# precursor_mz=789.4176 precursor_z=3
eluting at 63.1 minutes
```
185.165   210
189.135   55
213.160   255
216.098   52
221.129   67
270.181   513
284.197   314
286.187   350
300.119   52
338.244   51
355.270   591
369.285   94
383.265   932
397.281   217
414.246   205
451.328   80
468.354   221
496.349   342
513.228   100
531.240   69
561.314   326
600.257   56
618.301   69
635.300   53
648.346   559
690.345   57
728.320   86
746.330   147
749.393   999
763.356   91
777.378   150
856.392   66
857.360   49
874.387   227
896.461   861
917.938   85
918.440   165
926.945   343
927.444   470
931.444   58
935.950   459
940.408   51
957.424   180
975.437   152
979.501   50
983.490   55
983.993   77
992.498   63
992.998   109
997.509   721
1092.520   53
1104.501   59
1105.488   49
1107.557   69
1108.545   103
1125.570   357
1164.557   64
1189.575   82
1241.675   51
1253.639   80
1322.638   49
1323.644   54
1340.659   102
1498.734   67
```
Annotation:
- 749.393: y6
- 383.265: b4
- 896.461: y7
- 997.509: y8
- 355.270: a4
- 648.346: y5
- 270.181: b3
- 927.444: y17-NH3++
- 935.950: y17++
- 1125.570: y9
- 286.187: y2
- 926.945: y17-H2O++
- 496.349: b5
- 561.314: y4
- 284.197: internal LGI
- 213.160: b2
- 468.354: a5
- 397.281: internal LGII
- 185.165: a2
- 414.246: y3
- 992.998: y18++ iso1
- 1108.545: y9-NH3
- 1340.659: y11
- 1253.639: y10
- 983.993: y18-H2O++ iso1
- 1107.557: y9-H2O
- 531.240: internal PSSTGT
- 1498.734: y13
- 992.498: y18++
- 983.490: y18-H2O++
- 189.135: y1
- 1323.644: y11-NH3
- 216.098: internal SQ
- 1241.675: b13
- 979.501: y8-H2O
- 1322.638: y11-H2O
First choice: VLGIIPSSTGTSQQTFTSFQPR[+14.0157] 0.99
PTMs: methylation on R22
Elemental formula: C105H168N28O34
Theoretical neutral mass: 2365.2278 Da
Precursor error: +1.3 ppm
Matched intensity: 81%
Cleavages seen: 16 of 21
Source protein: Nucleosome-remodeling factor subunit BPTF (BPTF, Q12830)
Organism: Homo sapiens
Neutral mass: 2365.231 Da

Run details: Material from Homo sapiens was analysed. The proteins had been digested by trypsin. Fragment ions were generated by HCD.